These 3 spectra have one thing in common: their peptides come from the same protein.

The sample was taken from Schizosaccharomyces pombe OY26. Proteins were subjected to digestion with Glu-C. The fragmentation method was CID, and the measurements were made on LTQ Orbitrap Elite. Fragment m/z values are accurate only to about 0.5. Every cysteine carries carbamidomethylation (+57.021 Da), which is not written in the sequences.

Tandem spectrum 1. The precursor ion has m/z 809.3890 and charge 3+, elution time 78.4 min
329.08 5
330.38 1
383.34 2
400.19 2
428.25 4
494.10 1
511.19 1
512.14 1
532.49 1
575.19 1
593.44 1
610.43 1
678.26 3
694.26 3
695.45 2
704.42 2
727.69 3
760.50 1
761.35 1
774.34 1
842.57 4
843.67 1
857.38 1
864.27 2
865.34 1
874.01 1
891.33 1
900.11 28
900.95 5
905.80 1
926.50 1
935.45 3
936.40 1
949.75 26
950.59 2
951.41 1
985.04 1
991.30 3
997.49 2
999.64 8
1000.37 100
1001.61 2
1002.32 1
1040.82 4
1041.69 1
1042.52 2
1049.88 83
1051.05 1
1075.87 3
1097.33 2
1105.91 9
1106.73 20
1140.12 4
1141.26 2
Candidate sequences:
#1 TNIVTVDDDVYQKACIRSAEE (very high)
Peak labels:
b3+	329.08
b4+	428.25
y11++	678.26
y12++	727.69
y14++	842.57
y7+	864.27
y7+ 13C	865.34
y15++	900.11
y8+	935.45
y8+ 13C	936.40
y16++	949.75
y17++	1000.37
y18++	1049.88
b19++	1075.87
y19++	1105.91
b20++	1140.12

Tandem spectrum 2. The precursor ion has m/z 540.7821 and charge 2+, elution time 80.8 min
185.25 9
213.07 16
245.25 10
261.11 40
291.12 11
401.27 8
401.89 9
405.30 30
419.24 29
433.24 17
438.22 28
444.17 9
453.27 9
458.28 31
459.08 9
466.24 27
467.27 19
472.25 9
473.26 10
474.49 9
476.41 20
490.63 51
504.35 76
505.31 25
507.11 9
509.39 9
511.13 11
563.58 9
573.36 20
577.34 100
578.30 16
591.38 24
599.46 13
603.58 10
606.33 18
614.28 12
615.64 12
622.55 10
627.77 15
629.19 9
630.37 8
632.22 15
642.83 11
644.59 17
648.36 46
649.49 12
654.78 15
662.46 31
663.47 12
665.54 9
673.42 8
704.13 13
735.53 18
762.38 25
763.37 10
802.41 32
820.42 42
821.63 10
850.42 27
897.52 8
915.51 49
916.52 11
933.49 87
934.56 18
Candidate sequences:
#1 LVGYASAGTIE (very high)
Peak labels:
a2+	185.25
b2+	213.07
y2+	261.11
y4-H2O+	401.27
a4+	405.30
y4+	419.24
b4+	433.24
y5-H2O+	472.25
b5+	504.35
b5+ 13C	505.31
b6-H2O+	573.36
y6+	577.34
y6+ 13C	578.30
b6+	591.38
y7+	648.36
y7+ 13C	649.49
b7+	662.46
b7+ 13C	663.47
b9-H2O+	802.41
b9+	820.42
y9-H2O+	850.42
b10-H2O+	915.51
b10-H2O+ 13C	916.52
b10+	933.49
b10+ 13C	934.56

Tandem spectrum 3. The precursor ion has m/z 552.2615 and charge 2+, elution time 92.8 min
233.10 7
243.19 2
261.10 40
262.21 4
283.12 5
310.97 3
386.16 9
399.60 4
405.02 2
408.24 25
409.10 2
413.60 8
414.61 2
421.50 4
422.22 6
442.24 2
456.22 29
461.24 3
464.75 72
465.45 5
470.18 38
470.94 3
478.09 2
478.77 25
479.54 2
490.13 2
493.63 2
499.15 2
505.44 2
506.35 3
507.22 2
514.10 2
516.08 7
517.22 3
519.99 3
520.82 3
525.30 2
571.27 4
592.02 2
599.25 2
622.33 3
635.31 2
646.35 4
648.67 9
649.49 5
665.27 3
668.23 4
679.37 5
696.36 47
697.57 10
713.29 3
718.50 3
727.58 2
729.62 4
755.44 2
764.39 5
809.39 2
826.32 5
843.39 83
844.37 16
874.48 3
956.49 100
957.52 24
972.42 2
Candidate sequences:
#1 NDRFYFLE (very high)
Peak labels:
y2-H2O+	243.19
y2+	261.10
b3+	386.16
y3+	408.24
y3+ 13C	409.10
b7++	478.77
y4+	571.27
b5-NH3+	679.37
b5+	696.36
y5+	718.50
b6-NH3+	826.32
b6+	843.39
b6+ 13C	844.37
y6+	874.48
b7+	956.49
b7+ 13C	957.52
y7-NH3+	972.42

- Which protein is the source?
  Acetyl-CoA carboxylase (cut6, P78820).